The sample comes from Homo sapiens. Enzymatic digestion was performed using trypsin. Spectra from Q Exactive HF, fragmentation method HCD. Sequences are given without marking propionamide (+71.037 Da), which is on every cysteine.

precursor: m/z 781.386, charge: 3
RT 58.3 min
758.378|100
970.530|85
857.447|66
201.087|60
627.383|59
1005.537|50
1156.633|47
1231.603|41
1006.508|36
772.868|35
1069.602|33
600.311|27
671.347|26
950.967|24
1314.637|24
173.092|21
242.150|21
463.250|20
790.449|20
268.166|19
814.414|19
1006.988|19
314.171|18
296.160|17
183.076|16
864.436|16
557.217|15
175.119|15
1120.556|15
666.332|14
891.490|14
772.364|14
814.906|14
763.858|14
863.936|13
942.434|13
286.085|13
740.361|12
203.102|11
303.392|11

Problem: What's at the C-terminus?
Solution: Lysine (K).

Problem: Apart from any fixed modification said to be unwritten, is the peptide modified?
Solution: None.

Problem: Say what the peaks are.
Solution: 173.092 a2, 183.076 b2-H2O, 201.087 b2, 242.150 int(IQ), 296.160 b3-H2O, 314.171 b3, 463.250 y5, 600.311 y6, 671.347 y7, 740.361 y8-H2O, 758.378 y8, 857.447 y9, 863.936 y17^2, 864.436 y17^2 13C, 950.967 y18^2, 970.530 y10, 1069.602 y11, 1156.633 y12

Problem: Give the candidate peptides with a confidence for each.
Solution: EAIQCVDNNQSVLVSAHTSAGK (very high, 99%)